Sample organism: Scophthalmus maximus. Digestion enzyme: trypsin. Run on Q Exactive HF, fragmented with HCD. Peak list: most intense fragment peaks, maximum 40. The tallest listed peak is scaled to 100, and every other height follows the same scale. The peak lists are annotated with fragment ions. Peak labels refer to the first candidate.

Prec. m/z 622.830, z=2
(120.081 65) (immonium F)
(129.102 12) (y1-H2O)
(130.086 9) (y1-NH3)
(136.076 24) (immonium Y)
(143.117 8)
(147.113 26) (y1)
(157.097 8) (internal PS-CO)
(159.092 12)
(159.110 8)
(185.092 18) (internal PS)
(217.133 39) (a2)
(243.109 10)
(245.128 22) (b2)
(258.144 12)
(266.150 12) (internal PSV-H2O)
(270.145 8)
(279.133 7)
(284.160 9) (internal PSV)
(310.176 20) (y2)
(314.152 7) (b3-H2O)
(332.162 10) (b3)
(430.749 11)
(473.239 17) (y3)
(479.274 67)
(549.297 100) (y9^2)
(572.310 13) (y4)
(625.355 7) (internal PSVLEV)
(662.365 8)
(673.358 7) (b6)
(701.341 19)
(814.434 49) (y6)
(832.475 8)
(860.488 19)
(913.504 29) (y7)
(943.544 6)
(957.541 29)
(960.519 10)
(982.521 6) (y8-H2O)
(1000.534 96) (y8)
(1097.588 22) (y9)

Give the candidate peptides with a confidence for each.
FPSVLEVYYK - 0.99

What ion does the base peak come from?
What appears at m/z 549.297 is y9^2, namely the last 9 residues (PSVLEVYYK), charge 2+.

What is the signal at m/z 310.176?
At m/z 310.176 the ion is y2, which denotes the last 2 residues (YK), charge 1+.